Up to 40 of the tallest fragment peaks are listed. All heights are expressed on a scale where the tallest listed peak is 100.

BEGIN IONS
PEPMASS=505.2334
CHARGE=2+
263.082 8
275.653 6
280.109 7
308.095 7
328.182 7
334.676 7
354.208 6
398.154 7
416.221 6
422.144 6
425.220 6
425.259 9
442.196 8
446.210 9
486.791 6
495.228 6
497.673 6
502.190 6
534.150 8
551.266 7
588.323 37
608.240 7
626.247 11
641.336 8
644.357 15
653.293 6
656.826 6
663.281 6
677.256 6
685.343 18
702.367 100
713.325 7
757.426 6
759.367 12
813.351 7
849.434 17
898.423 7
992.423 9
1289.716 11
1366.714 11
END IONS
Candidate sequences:
* C(+57.02)FNYHIR (strong)
Modifications: carbamidomethylation on C1
Monoisotopic mass: 1008.4600 Da
Mass error: -7.6 ppm
Intensity explained: 45%
From protein: Mucin-2 (Muc5b, E9Q5I3)
Protein's organism: Mus musculus
Measured neutral mass: 1008.452 Da
Specificity: one end was not made by the enzyme
Ions assigned: y3 at 425.26; y4 at 588.32; y5 at 702.37; y6 at 849.43; y6^2 at 425.22; b3 at 422.14; y5-NH3 at 685.34; a2 at 280.11

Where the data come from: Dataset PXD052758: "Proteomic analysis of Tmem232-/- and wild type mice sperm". The sample comes from Mus musculus. Sample details: material: sperm from caudal epididymis; time: 8 weeks old; multiplexed genotypes: Tmem232 knockout and wild type. Peptides were generated by digestion with trypsin. The experiment used timsTOF Pro as its mass spectrometer. Fragment peaks have been charge-reduced to 1+ wherever their charge could be determined.